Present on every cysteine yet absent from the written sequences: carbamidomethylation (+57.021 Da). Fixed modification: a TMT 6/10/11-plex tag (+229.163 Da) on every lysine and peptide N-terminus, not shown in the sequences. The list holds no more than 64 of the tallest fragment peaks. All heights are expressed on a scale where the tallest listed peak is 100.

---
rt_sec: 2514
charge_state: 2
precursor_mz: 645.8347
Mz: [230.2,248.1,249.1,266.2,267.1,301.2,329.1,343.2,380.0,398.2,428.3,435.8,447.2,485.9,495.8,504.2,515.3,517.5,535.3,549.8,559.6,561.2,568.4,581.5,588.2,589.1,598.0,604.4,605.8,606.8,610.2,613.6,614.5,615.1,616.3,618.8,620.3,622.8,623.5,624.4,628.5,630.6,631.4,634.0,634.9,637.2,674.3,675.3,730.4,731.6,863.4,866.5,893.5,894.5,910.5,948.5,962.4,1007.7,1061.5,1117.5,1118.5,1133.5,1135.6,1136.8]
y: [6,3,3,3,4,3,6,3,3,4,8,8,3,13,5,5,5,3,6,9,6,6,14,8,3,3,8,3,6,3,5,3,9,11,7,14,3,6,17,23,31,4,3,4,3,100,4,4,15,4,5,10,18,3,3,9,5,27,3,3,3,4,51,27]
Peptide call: VVSTNYNQH 99%
Modifications: only the fixed ones; Molecular formula: C53[13C]4H88N15[15N]O18; Error: -1.4 ppm; Backbone bonds with an ion: 7 of 8; From protein: Neutrophil gelatinase-associated lipocalin (LCN2, P80188); Residues: 130-138; Protein's organism: Homo sapiens; Observed mass: 1289.655 Da
Fragment ions:
  398.2 y3 +NQH
  561.2 y4 +Y
  863.4 y7 +STN
  962.4 y8 +V
  329.1 b1 +V
  428.3 b2 +V
  515.3 b3 +S
  730.4 b5 +TN
  893.5 b6 +Y
  1007.7 b7 +N
  1135.6 b8 +Q
  266.2 y2-H2O
  267.1 y2-NH3
  1117.5 b8-H2O
  301.2 a1
  637.2 precursor-H2O²⁺
  731.6 b5 13C
  894.5 b6 13C

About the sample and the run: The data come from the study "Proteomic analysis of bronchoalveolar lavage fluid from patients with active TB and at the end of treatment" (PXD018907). The sample was obtained from Homo sapiens. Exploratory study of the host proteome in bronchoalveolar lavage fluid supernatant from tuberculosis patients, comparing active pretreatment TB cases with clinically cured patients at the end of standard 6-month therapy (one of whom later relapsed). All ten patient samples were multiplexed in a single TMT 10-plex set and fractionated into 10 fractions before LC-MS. Sample details: material: bronchoalveolar lavage fluid supernatant; mixed groups: active TB pretreatment and end of treatment in one TMT set; extract: albumin and IgG depleted, C18 StageTip fractionated peptides; fraction: fraction 4. The proteins were cleaved with trypsin. Instrument used: Orbitrap Fusion Lumos. Fragmentation used: CID. Expect fragment mass errors of up to 0.5 m/z.